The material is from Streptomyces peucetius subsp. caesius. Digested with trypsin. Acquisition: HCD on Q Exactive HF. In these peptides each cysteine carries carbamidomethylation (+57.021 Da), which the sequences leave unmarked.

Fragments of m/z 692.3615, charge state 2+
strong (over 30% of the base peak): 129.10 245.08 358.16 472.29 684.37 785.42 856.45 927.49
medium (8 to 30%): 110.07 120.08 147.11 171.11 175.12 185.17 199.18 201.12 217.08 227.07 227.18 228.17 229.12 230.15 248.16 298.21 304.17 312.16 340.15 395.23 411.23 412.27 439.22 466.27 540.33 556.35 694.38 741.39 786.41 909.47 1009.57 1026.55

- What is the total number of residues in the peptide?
  The peptide has 13 residues.

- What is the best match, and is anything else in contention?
  EDLVAATPDSPLR (confidence 0.99)

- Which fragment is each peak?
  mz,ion
175.12,y(1)
472.29,y(4)
684.37,y(6)
785.42,y(7)
856.45,y(8)
927.49,y(9)
1026.55,y(10)
245.08,b(2)
358.16,b(3)
227.07,b(2)-H2O
340.15,b(3)-H2O
439.22,b(4)-H2O
217.08,a(2)
171.11,internal-VA
201.12,internal-DL-CO
229.12,internal-DL

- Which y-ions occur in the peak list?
  y1, y4, y6, y7, y8, y9 and y10.